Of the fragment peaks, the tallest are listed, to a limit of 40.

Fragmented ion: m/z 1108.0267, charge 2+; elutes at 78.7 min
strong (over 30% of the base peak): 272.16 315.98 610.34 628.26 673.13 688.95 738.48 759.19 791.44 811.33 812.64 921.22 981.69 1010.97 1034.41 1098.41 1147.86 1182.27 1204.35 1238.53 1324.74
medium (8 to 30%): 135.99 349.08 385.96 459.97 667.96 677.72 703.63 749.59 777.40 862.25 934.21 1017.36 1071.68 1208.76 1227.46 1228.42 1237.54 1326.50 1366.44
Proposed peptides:
1) VSEIIMESVESSLPSDYSSR: probable, 90%
Mods: none
Molecular formula: C93H151N23O37S
Mass error: +1.2 ppm
Share of listed intensity explained: 26%
Cleavages seen: 8 of 19
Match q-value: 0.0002
From protein: Protein mono-ADP-ribosyltransferase PARP4 (Parp4, E9PYK3)
Observed mass: 2214.039 Da
Assignments: 135.99 = immonium Y, 315.98 = b3, 349.08 = y3, 673.13 = b6, 811.33 = y7, 1098.41 = y10, 1204.35 = b11, 1227.46 = y11, 1326.50 = y12

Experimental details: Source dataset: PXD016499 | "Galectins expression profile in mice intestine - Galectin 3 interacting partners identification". The sample analysed here came from Mus musculus. The sample: strain: C57BL/6; material: jejunum enterocytes. Digestion: trypsin. How were the ions fragmented? By HCD. Low-resolution MS/MS; allow 0.5 m/z on fragment masses.